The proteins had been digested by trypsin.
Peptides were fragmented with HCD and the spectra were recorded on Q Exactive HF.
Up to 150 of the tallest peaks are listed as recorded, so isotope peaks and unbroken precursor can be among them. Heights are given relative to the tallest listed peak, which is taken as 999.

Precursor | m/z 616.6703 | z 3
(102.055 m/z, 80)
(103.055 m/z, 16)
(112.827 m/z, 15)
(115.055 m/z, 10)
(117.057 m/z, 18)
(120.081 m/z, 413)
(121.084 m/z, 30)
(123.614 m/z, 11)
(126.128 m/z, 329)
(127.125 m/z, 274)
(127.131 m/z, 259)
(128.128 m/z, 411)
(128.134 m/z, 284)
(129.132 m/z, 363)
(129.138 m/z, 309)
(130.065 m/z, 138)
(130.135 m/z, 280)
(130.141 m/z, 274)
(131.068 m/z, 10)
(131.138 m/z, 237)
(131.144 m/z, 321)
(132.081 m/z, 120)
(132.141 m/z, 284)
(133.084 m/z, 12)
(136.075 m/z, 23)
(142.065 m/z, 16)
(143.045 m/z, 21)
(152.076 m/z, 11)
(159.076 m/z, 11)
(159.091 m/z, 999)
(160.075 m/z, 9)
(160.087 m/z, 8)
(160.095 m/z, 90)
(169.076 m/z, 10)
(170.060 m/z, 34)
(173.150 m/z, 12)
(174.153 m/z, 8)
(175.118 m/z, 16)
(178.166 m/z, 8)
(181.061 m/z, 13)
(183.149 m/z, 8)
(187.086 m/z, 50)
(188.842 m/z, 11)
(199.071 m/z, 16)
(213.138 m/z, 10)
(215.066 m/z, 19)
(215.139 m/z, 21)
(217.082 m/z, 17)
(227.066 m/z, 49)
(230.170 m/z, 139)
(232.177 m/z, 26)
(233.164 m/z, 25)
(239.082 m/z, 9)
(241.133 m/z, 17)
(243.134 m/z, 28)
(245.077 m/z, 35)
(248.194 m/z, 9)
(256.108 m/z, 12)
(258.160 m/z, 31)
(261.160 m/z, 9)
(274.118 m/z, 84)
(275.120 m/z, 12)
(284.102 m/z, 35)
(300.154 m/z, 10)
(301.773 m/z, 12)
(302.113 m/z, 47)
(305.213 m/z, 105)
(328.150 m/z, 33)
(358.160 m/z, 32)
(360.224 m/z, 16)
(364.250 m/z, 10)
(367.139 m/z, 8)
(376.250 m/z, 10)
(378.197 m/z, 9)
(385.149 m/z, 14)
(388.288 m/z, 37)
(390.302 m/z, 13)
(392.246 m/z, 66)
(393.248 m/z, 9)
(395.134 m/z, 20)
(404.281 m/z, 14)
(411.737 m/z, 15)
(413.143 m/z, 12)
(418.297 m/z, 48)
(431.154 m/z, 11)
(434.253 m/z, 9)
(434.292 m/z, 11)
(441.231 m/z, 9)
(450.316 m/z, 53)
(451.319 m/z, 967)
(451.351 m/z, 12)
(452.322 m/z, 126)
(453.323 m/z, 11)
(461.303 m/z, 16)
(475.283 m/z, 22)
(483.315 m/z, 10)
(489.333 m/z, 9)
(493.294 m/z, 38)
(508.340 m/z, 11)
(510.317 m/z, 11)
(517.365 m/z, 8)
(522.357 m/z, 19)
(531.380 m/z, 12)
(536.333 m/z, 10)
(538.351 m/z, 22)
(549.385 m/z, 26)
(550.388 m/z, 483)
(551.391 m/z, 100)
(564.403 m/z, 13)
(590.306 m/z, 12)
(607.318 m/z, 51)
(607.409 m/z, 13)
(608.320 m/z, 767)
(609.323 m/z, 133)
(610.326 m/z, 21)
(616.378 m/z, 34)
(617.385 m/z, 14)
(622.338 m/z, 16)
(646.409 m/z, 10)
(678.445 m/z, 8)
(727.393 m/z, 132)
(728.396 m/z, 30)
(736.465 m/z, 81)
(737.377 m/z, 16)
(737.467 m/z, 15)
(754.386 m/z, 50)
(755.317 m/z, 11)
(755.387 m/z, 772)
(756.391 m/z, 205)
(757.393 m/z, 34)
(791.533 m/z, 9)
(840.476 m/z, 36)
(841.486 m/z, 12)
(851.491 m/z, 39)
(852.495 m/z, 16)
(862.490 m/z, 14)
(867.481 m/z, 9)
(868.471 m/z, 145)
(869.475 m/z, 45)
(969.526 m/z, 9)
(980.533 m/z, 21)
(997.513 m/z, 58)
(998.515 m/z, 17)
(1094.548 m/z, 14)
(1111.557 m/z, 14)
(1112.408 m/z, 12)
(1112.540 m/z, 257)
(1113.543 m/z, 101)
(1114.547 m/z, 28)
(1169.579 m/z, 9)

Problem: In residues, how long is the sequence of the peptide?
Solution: 10 residues in total.

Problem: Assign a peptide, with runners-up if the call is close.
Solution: (+304.21)-STDFIEDWVK(+304.21)
Estimated confidence: high

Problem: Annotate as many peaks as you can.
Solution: 102.06 = immonium E | 120.08 = immonium F | 121.08 = immonium F isotope | 126.13 = tag reporter | 127.13 = tag reporter | 127.13 = tag reporter | 128.13 = tag reporter | 128.13 = tag reporter | 129.13 = tag reporter | 129.14 = tag reporter | 130.14 = tag reporter | 130.14 = tag reporter | 131.14 = tag reporter | 131.14 = tag reporter | 132.14 = tag reporter | 159.09 = immonium W | 160.10 = immonium W isotope | 199.07 = internal TD-H2O | 215.14 = internal IE-CO | 217.08 = internal TD | 227.07 = internal ED-H2O | 233.16 = internal FI-CO | 243.13 = internal IE | 245.08 = internal ED | 261.16 = internal FI | 274.12 = internal DW-CO | 275.12 = internal DW-CO isotope | 302.11 = internal DW | 305.21 = tag ion | 358.16 = internal IED | 360.22 = y3-NH3²⁺ | 364.25 = a1 | 392.25 = b1 | 393.25 = b1 isotope | 413.14 = internal EDW-H2O | 431.15 = internal EDW | 434.29 = y1-NH3 | 451.32 = y1 | 452.32 = y1 isotope | 453.32 = y1 2nd isotope | 475.28 = b2-H2O | 493.29 = b2 | 550.39 = y2 | 551.39 = y2 isotope | 590.31 = b3-H2O | 608.32 = b3 | 609.32 = b3 isotope | 610.33 = b3 2nd isotope | 727.39 = a4 | 728.40 = a4 isotope | 736.47 = y3 | 737.38 = b4-H2O | 737.47 = y3 isotope | 755.39 = b4 | 756.39 = b4 isotope | 757.39 = b4 2nd isotope | 840.48 = a5 | 841.49 = a5 isotope | 851.49 = y4 | 852.50 = y4 isotope | 868.47 = b5 | 869.48 = b5 isotope | 980.53 = y5 | 997.51 = b6 | 998.52 = b6 isotope | 1112.54 = b7 | 1113.54 = b7 isotope | 1114.55 = b7 2nd isotope

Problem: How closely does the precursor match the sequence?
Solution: Calculation gives m/z 616.6727, hence an error of -3.9 ppm.

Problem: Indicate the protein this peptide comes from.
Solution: Beta carbonic anhydrase 1, chloroplastic (BCA1, P27140), residues 246 to 255 (shared; other genes: 8).

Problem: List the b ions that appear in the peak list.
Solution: b1, b2, b3, b4, b5, b6 and b7.